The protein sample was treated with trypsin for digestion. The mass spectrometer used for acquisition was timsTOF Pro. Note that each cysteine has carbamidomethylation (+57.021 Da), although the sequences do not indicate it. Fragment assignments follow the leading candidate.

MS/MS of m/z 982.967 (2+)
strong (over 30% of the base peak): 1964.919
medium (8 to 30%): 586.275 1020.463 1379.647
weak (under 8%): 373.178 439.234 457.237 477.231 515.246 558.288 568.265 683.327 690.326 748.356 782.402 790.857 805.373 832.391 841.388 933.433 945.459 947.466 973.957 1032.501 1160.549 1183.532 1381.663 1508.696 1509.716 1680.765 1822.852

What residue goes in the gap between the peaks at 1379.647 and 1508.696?
Here the gap is 129.049, a match for glutamate (E) with its residue mass of 129.043.

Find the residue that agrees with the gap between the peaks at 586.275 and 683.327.
The separation is 97.052, consistent with proline (P) at residue mass 97.053.

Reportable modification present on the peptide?
Modifications to report: none.

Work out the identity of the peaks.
{"y5": 477.23, "y8": 748.36, "y9": 805.37, "y11": 933.43, "y12": 1020.46, "y13": 1183.53, "y15": 1379.65, "y15^2": 690.33, "y16": 1508.70, "y18": 1680.77, "y20": 1822.85, "b6": 457.24, "b7": 586.28, "b8": 683.33, "b9": 782.40, "b10": 945.46, "b11": 1032.50, "b13": 1160.55, "y4-17": 373.18, "y18-17^2": 832.39, "b6-18": 439.23, "b7-18": 568.27, "a7": 558.29, "parent-18^2": 973.96, "parent": 1964.92}

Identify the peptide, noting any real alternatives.
AAAATAEPVYSGAGEAASSGAR
Match confidence: very high, 99%

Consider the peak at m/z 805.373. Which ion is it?
Ion y9 is the peak at m/z 805.373: the last 9 residues (GEAASSGAR), charge 1+.